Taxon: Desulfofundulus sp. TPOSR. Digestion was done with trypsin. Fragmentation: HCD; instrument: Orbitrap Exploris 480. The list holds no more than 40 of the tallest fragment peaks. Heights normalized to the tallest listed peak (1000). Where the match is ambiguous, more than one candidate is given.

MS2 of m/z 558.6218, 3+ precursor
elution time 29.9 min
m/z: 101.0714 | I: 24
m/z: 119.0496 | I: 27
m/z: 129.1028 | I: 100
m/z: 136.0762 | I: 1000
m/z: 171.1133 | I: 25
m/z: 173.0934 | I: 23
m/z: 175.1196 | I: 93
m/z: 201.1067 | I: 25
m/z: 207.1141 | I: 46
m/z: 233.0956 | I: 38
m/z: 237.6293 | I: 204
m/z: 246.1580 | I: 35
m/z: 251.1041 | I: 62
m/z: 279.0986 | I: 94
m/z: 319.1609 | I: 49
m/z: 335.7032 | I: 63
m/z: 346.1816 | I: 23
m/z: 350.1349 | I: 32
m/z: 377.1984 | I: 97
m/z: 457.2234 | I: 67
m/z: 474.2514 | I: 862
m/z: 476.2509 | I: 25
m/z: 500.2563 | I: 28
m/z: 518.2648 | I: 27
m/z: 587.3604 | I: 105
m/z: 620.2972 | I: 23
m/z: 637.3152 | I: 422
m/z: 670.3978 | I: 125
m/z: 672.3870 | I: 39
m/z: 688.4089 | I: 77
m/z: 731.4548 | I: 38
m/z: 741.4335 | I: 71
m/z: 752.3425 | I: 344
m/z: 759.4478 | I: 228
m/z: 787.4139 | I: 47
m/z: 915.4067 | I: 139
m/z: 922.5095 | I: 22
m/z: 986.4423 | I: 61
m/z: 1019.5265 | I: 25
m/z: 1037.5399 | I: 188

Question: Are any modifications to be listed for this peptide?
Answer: No, there is none to report.

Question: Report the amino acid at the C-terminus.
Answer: Arginine [R].

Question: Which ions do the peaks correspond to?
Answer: y1 +R at 175.1196; y2 +A at 246.1580; y3 +M at 377.1984; y4 +P at 474.2514; y4²⁺ at 237.6293; y5 +Y at 637.3152; y5²⁺ at 319.1609; y6 +D at 752.3425; y7 +Y at 915.4067; y8 +A at 986.4423; b5 at 587.3604; b6 +T at 688.4089; b7 +A at 759.4478; b8 +Y at 922.5095; b9 +D at 1037.5399; y4-NH3 at 457.2234; b6-H2O at 670.3978; b6-H2O²⁺ at 335.7032; b7-H2O at 741.4335; b9-H2O at 1019.5265; a7 at 731.4548; int. TA at 173.0934; int. TM at 233.0956; int. YD-CO at 251.1041; int. YD at 279.0986; int. ITM at 346.1816; int. AYD at 350.1349; Y immonium at 136.0762

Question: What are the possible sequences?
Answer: KITMLTAYDYPMAR
ID confidence: confident